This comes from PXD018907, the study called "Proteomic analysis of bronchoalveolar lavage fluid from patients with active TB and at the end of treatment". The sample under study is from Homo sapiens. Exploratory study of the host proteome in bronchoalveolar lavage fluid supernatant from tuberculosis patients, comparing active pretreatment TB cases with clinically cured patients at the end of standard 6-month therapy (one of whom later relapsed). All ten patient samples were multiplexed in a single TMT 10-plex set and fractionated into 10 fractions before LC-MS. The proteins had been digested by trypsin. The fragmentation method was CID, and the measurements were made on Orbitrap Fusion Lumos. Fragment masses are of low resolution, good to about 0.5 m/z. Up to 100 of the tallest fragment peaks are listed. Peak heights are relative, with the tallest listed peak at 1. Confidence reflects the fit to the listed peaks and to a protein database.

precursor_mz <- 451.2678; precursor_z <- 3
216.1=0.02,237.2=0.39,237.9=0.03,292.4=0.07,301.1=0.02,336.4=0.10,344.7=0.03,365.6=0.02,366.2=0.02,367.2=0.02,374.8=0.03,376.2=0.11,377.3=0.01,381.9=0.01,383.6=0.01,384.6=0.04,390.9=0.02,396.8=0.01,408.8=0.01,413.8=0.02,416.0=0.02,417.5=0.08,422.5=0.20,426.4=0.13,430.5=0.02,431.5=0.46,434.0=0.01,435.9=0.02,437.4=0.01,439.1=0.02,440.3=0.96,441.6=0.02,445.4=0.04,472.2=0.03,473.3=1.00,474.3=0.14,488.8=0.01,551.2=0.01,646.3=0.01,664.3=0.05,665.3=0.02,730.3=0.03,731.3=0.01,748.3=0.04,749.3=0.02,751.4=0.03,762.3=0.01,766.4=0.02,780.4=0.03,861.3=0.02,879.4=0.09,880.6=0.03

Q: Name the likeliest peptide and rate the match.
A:
- VNHVTLSQPK[+229.1629] (prob. 0.98)

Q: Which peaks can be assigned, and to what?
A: 237.2 = y2++, 344.7 = y4++, 376.2 = y1, 377.3 = y1 iso1, 431.5 = b8-H2O++, 440.3 = b8++, 445.4 = p-H2O+++, 473.3 = y2, 474.3 = y2 iso1, 664.3 = b6, 665.3 = b6 iso1, 751.4 = b7, 861.3 = b8-H2O, 879.4 = b8, 880.6 = b8 iso1

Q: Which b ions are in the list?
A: b6, b7 and b8.